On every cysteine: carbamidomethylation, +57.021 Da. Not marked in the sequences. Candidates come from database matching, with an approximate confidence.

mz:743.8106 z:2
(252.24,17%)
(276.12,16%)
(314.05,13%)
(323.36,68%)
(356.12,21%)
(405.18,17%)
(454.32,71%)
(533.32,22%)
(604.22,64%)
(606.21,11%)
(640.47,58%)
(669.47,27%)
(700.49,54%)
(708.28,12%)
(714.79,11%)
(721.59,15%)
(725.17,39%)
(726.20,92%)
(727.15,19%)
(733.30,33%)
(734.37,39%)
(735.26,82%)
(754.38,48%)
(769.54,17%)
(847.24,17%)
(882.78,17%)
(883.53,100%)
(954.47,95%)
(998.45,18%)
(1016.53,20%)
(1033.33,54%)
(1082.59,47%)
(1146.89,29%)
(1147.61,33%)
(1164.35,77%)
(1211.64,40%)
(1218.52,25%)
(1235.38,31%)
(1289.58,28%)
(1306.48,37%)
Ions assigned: 252.24 [y2] | 323.36 [y3] | 454.32 [y4] | 640.47 [y5] | 754.38 [y6] | 883.53 [y7] | 954.47 [y8] | 1082.59 [y9] | 1211.64 [y10] | 606.21 [y10 2+] | 276.12 [b2] | 405.18 [b3] | 533.32 [b4] | 604.22 [b5] | 733.30 [b6] | 847.24 [b7] | 1033.33 [b8] | 1164.35 [b9] | 1235.38 [b10] | 1306.48 [b11] | 1016.53 [b8-NH3] | 1218.52 [b10-NH3] | 1289.58 [b11-NH3] | 735.26 [precursor-H2O 2+]
Putative IDs: {"DCEQAENWMAAR[Label:13C(6)]": "99%"}
Mods: a heavy SILAC label on R12
Calculated monoisotopic mass: 1485.6072 Da
Share of listed intensity explained: 70%
Backbone bonds with an ion: 10 of 11
Taxon: Mus musculus
Residues whose order the peaks leave open: D1-C2

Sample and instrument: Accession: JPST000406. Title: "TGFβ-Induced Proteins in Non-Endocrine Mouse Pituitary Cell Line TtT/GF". The sample originates from Mus musculus. Experimental condition: strain: TtT/GF; material: cultured cells; silac mix: vehicle (light) and SB431542 TGFβ receptor I inhibitor (heavy); fraction: fraction 2. The enzyme used for digestion was trypsin. Analysis was carried out on LTQ Orbitrap. The fragment scans are low resolution (about ±0.5 m/z).